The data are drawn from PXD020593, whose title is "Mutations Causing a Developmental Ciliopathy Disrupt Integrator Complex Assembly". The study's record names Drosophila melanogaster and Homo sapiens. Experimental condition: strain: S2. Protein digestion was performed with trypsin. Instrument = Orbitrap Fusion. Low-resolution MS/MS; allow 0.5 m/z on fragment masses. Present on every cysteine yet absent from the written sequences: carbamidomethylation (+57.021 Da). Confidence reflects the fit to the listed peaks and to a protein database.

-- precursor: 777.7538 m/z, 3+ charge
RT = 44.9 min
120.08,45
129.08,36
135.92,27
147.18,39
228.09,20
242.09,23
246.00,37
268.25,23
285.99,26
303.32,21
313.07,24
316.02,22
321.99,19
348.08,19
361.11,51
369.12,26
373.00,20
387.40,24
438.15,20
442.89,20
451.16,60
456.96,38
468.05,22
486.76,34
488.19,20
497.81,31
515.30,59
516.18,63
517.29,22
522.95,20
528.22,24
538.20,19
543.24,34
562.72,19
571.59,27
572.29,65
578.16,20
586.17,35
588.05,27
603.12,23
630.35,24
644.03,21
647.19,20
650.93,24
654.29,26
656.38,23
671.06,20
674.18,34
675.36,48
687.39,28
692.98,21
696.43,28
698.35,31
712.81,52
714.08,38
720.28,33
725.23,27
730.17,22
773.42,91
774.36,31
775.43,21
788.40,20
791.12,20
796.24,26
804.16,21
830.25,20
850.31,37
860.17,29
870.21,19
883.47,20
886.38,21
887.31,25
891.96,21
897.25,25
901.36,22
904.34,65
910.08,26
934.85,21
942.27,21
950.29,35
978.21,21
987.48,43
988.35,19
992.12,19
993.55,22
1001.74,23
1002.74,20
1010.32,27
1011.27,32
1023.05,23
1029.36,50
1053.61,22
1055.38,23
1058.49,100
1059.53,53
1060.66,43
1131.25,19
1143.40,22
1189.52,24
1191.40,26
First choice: QLMNPM(+15.99)AVAGLMATLVSLLDVK (0.60); or QLM(+15.99)NPMAVAGLMATLVSLLDVK (0.40)
Localization is not certain.
Source protein: 26S proteasome non-ATPase regulatory subunit 2 (Rpn1, Q9VW54) | Observed mass: 2330.240 Da
Peak identities (top candidate):
* 129.08 = y1-H2O
* 147.18 = y1
* 228.09 = y2-H2O
* 242.09 = b2
* 246.00 = y2
* 361.11 = y3
* 373.00 = b3
* 571.59 = b11^2
* 674.18 = y6
* 773.42 = y7
* 774.36 = y7 iso1
* 886.38 = y8
* 901.36 = b8
* 987.48 = y9
* 988.35 = y9 iso1
* 1029.36 = b10
* 1058.49 = y10
* 1059.53 = y10 iso1
* 1189.52 = y11